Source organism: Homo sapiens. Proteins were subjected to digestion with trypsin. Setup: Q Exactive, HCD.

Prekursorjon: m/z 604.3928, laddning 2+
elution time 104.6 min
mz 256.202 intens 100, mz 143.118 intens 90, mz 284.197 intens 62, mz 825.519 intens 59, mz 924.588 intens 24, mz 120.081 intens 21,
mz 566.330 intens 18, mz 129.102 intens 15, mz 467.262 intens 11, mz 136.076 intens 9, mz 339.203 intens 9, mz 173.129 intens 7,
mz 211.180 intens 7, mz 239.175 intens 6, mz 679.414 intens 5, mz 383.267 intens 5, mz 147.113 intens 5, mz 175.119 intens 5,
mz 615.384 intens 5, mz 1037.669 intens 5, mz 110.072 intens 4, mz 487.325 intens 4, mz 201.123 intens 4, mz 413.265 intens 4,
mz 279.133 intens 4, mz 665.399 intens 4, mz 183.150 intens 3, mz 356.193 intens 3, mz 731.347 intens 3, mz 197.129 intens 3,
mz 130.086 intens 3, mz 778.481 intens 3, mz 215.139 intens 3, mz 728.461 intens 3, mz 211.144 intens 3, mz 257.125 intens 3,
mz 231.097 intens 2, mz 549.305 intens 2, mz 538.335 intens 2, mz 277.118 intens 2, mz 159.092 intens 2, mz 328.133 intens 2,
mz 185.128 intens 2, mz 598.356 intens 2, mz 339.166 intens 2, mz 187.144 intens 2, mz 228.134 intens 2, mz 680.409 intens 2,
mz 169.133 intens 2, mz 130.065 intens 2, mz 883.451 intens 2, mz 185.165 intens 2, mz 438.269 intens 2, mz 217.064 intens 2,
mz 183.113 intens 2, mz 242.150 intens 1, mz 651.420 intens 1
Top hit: [Carbamidomethyl]-ILVPIQQVLK, probability 0.85; or anything else, probability 0.15
Mods: carbamidomethylation on the N-terminus | Share of listed intensity explained: 80% | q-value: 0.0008 | Protein: Heat shock 70 kDa protein 13 (HSPA13, P48723) | Protein positions: 381-390 | Organism: Homo sapiens | Precursor neutral mass: 1206.771 Da
Annotation: 256.20 = a2, 143.12 = a1, 284.20 = b2, 825.52 = y7, 924.59 = y8, 566.33 = int PIQQV, 129.10 = y1-H2O, 467.26 = int PIQQ, 339.20 = int PIQ, 679.41 = int PIQQVL, 383.27 = b3, 147.11 = y1, 615.38 = y5, 1037.67 = y9, 487.33 = y4, 413.27 = y7^2+, 183.15 = int PI-CO, 356.19 = int QQV, 197.13 = int VP, 130.09 = y1-NH3, 728.46 = y6, 211.14 = int PI, 257.13 = int QQ, 598.36 = y5-NH3, 228.13 = int QV, 169.13 = int VP-CO, 438.27 = int VPIQ, 242.15 = int IQ